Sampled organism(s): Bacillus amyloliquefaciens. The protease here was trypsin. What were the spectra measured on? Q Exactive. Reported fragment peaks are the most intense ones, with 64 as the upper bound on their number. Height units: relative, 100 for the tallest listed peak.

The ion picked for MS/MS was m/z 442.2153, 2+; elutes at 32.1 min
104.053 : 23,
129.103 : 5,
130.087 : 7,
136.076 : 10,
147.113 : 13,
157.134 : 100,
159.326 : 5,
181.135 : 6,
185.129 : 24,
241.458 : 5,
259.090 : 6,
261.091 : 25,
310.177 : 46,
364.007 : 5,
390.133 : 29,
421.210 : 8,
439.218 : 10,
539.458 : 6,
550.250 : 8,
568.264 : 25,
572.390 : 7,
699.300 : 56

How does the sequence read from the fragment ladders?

For precursor m/z 442.2153 and charge 2+: neutral mass 882.416 Da.

y-ion series, C-terminus onward, starting at 19.018 (water plus a proton):
y1 147.113: +128.095 = K
y2 310.177: +163.064 = Y
y3 439.218: +129.041 = E
y4 568.264: +129.046 = E
y5 699.300: +131.036 = M
Delta (MH+ - last y): 184.12 = possibly A + L/I (order not shown)

That gives <184.12>MEEYK; these steps do not settle the rest.

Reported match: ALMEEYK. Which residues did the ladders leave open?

184.12 Da is AL, whose residues add up to 184.121.
Peptide mass: 882.416 Da (calculated).

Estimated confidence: very strong, 99%
Fragment ions: [(104.053, "M immonium"), (129.103, "y1-H2O"), (130.087, "y1-NH3"), (136.076, "Y immonium"), (147.113, "y1"), (157.134, "a2"), (185.129, "b2"), (259.090, "int EE"), (261.091, "int ME"), (310.177, "y2"), (390.133, "int MEE"), (421.210, "y3-H2O"), (439.218, "y3"), (550.250, "y4-H2O"), (568.264, "y4"), (699.300, "y5")]